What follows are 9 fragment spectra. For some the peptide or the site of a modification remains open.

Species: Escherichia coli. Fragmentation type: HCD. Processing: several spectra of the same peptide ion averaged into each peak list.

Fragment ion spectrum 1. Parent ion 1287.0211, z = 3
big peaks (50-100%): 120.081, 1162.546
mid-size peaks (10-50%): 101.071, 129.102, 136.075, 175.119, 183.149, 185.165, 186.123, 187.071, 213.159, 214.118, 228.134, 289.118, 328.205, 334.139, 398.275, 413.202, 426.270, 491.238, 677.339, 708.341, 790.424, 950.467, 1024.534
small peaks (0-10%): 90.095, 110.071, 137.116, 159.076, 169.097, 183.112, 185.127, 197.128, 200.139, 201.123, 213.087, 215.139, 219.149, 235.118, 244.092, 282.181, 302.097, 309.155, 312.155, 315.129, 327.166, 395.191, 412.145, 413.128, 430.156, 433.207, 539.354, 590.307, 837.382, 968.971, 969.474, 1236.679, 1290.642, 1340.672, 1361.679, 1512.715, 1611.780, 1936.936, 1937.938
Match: VINVINGKTDTLLEISVLPLDSYAKPDIEANYQGR, 90%
Modifications: none; Theoretical neutral mass: 3858.0415 Da; Bonds covered: 12 of 34; Species: Escherichia coli
Matched peaks: 175.119 = y1 | 708.341 = y6 | 837.382 = y7 | 950.467 = y8 | 1162.546 = y10 | 1290.642 = y11 | 1361.679 = y12 | 1611.780 = y14 | 1936.936 = y17 | 968.971 = y17^2 | 213.159 = b2 | 426.270 = b4 | 539.354 = b5 | 185.165 = a2 | 398.275 = a4 | 315.129 = EAN internal | 413.202 = PLDS internal | 101.071 = imm(Q) | 136.075 = imm(Y) | 969.474 = y17^2 iso1 | 1937.938 = y17 iso1

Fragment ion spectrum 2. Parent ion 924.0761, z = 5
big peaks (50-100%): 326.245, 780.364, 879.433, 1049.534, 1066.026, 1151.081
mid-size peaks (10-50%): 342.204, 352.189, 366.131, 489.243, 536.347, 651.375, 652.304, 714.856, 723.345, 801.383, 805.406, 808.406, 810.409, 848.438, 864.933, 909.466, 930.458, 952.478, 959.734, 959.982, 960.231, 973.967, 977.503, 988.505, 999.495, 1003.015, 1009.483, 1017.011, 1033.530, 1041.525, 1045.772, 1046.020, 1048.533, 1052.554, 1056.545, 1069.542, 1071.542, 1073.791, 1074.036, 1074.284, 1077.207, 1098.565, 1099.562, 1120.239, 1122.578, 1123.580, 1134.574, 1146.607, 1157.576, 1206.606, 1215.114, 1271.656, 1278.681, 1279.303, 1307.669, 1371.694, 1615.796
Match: VLLLDNLSDYIKPGM(+15.99)SVEAIQGIIASMKGDYEDRVDDYIIK, 90%
Modifications: oxidation on M15; Theoretical neutral mass: 4615.3441 Da; Bonds covered: 17 of 40; Species: Escherichia coli
Matched peaks: 536.347 = y4 | 651.375 = y5 | 714.856 = y11^2 | 864.933 = y14^2 | 930.458 = y15^2 | 973.967 = y16^2 | 1009.483 = y17^2 | 1066.026 = y18^2 | 1122.578 = y19^2 | 1151.081 = y20^2 | 1215.114 = y21^2 | 810.409 = y21^3 | 1271.656 = y22^2 | 1371.694 = y24^2 | 1077.207 = y29^3 | 1279.303 = y34^3 | 326.245 = b3 | 1146.607 = b10 | 848.438 = y7-17 | 1206.606 = y21-17^2 | 342.204 = LLD internal | 366.131 = SDY internal

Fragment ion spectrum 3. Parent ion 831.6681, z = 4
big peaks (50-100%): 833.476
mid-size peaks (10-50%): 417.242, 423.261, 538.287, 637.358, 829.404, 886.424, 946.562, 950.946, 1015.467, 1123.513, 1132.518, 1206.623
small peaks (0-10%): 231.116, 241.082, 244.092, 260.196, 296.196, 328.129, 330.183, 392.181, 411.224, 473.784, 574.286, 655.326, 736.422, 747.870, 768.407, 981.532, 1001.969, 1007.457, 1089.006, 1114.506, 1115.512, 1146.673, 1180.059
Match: VMVTSHLGRPTEGEYN(+0.98)EEFSLLPVVN(+0.98)YLK, 99%
Modifications: deamidation on N16 and deamidation on N26; Theoretical neutral mass: 3322.6431 Da; Bonds covered: 15 of 28; Species: Escherichia coli
Matched peaks: 260.196 = y2 | 423.261 = y3 | 538.287 = y4 | 637.358 = y5 | 736.422 = y6 | 833.476 = y7 | 417.242 = y7^2 | 946.562 = y8 | 473.784 = y8^2 | 1146.673 = y10 | 231.116 = b2 | 330.183 = b3 | 655.326 = b6 | 768.407 = b7 | 981.532 = b9 | 747.870 = b14^2 | 829.404 = b15^2 | 296.196 = PVV internal | 392.181 = N(+0.98)YL internal | 411.224 = PVVN(+0.98) internal | 574.286 = PVVN(+0.98)Y internal

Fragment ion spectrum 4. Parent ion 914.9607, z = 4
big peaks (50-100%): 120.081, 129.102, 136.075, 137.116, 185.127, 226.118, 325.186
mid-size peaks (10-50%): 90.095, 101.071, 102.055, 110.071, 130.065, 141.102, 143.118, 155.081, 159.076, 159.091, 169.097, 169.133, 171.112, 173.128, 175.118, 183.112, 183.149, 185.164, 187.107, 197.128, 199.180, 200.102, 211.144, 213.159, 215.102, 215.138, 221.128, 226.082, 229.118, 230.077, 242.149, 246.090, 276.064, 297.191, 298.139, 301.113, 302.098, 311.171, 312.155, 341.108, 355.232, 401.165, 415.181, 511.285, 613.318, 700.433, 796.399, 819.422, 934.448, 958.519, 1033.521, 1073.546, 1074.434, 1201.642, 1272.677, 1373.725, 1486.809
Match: VN(+0.98)GELVDAC(+57.02)DLIENDAQLSIITAKDEEGLEIIR, 90%
Modifications: deamidation on N2 and carbamidomethylation on C9; Theoretical neutral mass: 3655.8139 Da; Bonds covered: 12 of 32; Species: Escherichia coli
Matched peaks: 175.118 = y1 | 700.433 = y6 | 958.519 = y8 | 1073.546 = y9 | 1201.642 = y10 | 1272.677 = y11 | 1373.725 = y12 | 1486.809 = y13 | 215.102 = b2 | 401.165 = b4 | 613.318 = b6 | 1074.434 = b10 | 187.107 = a2 | 101.071 = imm(Q) | 102.055 = imm(E)

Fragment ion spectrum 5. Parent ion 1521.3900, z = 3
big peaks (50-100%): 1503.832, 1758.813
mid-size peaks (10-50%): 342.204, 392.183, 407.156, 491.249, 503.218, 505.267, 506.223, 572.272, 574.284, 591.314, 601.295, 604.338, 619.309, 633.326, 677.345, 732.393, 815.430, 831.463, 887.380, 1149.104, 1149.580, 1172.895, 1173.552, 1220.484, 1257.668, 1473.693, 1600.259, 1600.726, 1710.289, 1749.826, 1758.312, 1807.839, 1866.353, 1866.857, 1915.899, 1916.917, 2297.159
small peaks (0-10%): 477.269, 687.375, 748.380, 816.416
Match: VQYDLIVTNPPYVDAEDMSDLPN(+0.98)EYRHEPELGLASGTDGLK, 90%
Modifications: deamidation on N23; Theoretical neutral mass: 4561.1483 Da; Bonds covered: 10 of 40; Species: Escherichia coli
Matched peaks: 677.345 = y7 | 748.380 = y8 | 1257.668 = y13 | 2297.159 = y21 | 1710.289 = y31^2 | 1758.813 = y32^2 | 1866.353 = y34^2 | 1915.899 = y35^2 | 506.223 = b4 | 619.309 = b5 | 732.393 = b6 | 831.463 = b7 | 1749.826 = y32-18^2 | 601.295 = b5-18 | 591.314 = a5 | 342.204 = DLI internal | 392.183 = YDL internal | 407.156 = QYD internal | 505.267 = YDLI internal | 572.272 = PPYVD internal | 1866.857 = y34^2 iso1

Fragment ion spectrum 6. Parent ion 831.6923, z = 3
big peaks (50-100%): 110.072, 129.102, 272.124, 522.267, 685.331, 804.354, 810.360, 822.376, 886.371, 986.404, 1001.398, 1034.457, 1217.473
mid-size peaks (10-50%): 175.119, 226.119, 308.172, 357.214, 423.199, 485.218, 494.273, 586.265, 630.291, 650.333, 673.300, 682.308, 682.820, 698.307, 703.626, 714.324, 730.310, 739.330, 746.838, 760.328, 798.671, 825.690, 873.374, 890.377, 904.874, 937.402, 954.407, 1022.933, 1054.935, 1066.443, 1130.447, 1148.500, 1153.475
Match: VDGLHYFSDNKSEDGDQTYM(+15.99)R, 99%
Modifications: oxidation on M20; Theoretical neutral mass: 2492.0550 Da; Bonds covered: 16 of 20
Matched peaks: 175.119 = y1 | 485.218 = y3 | 586.265 = y4 | 714.324 = y5 | 886.371 = y7 | 1001.398 = y8 | 1130.447 = y9 | 1217.473 = y10 | 730.310 = y12^2 | 904.874 = y15^2 | 986.404 = y16^2 | 1054.935 = y17^2 | 760.328 = y19^3 | 798.671 = y20^3 | 272.124 = b3 | 522.267 = b5 | 685.331 = b6 | 1034.457 = b9 | 1148.500 = b10 | 746.838 = b13^2 | 804.354 = b14^2 | 890.377 = b16^2 | 954.407 = b17^2 | 650.333 = y5-64 | 822.376 = y7-64 | 937.402 = y8-64 | 1066.443 = y9-64 | 1153.475 = y10-64 | 698.307 = y12-64^2 | 1022.933 = y17-64^2 | 630.291 = b11-17^2 | 494.273 = a5 | 810.360 = precursor-64^3 | 825.690 = precursor-18^3 | 308.172 = GLH internal | 423.199 = DGLH internal | 110.072 = imm(H)

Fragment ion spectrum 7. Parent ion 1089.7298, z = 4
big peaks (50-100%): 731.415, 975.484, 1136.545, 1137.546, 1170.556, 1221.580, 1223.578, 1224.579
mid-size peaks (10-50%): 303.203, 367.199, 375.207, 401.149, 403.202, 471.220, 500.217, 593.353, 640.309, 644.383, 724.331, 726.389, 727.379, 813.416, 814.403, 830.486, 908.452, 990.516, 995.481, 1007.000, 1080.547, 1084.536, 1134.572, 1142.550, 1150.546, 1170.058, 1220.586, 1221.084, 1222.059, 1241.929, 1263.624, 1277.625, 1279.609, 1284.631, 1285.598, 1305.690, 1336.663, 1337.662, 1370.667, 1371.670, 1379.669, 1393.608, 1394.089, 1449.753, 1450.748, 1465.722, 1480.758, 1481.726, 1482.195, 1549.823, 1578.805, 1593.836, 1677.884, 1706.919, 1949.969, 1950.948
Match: VSIDTSSLQYEN(+0.98)DDLMRPDFN(+0.98)N(+0.98)DDYAIAC(+57.02)C(+57.02)VSPMIVGK, 60%; other, 40%
Matched peaks: 303.203 = y3 | 644.383 = y6 | 731.415 = y7 | 830.486 = y8 | 990.516 = y9 | 1150.546 = y10 | 1221.580 = y11 | 1223.578 = b11 | 1224.579 = b11 iso1

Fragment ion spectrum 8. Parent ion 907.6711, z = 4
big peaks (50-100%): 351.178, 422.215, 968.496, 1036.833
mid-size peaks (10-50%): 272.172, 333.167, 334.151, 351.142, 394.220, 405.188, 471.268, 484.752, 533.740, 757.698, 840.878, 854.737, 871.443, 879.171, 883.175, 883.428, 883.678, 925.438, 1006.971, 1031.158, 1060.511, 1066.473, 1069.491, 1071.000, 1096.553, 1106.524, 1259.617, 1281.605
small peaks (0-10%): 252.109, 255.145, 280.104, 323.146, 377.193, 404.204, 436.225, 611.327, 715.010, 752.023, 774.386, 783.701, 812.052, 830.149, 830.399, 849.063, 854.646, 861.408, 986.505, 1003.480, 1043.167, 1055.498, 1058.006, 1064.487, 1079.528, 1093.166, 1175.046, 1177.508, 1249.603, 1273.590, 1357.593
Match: VNHAPANAQEHEAARPSPQHQYQPPYAS(+79.97)AQPR, 90%
Modifications: phosphorylation on S28; Theoretical neutral mass: 3626.6553 Da; Bonds covered: 9 of 31; Species: Escherichia coli
Matched peaks: 272.172 = y2 | 471.268 = y4 | 1066.473 = y9 | 533.740 = y9^2 | 1357.593 = y11 | 1069.491 = y28^3 | 1093.166 = y29^3 | 351.178 = b3 | 422.215 = b4 | 1003.480 = b19^2 | 715.010 = b20^3 | 757.698 = b21^3 | 812.052 = b22^3 | 1281.605 = b23^2 | 854.737 = b23^3 | 255.145 = y2-17 | 611.327 = y6-98 | 774.386 = y7-98 | 871.443 = y8-98 | 436.225 = y8-98^2 | 968.496 = y9-98 | 484.752 = y9-98^2 | 1096.553 = y10-98 | 1177.508 = y10-17 | 1259.617 = y11-98 | 1249.603 = y22-98^2 | 333.167 = b3-18 | 334.151 = b3-17 | 404.204 = b4-18 | 405.188 = b4-17 | 394.220 = a4 | 883.175 = precursor-98^4 | 252.109 = NH internal | 323.146 = NHA internal | 377.193 = HAPA internal | 883.428 = precursor-98^4 iso1 | 883.678 = precursor-98^4 iso2

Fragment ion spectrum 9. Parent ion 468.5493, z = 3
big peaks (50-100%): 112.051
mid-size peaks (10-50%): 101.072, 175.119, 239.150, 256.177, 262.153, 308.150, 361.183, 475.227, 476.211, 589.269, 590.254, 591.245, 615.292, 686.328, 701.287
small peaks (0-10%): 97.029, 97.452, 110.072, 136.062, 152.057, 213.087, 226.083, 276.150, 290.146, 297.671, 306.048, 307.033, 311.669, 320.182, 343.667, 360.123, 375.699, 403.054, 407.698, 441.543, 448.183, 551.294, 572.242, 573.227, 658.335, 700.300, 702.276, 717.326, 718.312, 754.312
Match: VRPDM(+15.99)AQNN(+0.98)ADR, 65%; VRPDM(+15.99)AQN(+0.98)NADR, 35%
Species: Escherichia coli
Matched peaks (first sequence): 175.119 = y1 | 290.146 = y2 | 361.183 = y3 | 476.211 = y4 | 590.254 = y5 | 718.312 = y6 | 256.177 = b2 | 615.292 = b5 | 308.150 = b5^2 | 686.328 = b6 | 343.667 = b6^2 | 407.698 = b7^2 | 572.242 = y5-18 | 573.227 = y5-17 | 700.300 = y6-18 | 701.287 = y6-17 | 239.150 = b2-17 | 551.294 = b5-64 | 658.335 = a6 | 213.087 = PD internal | 360.123 = PDM(+15.99) internal | 101.072 = imm(Q)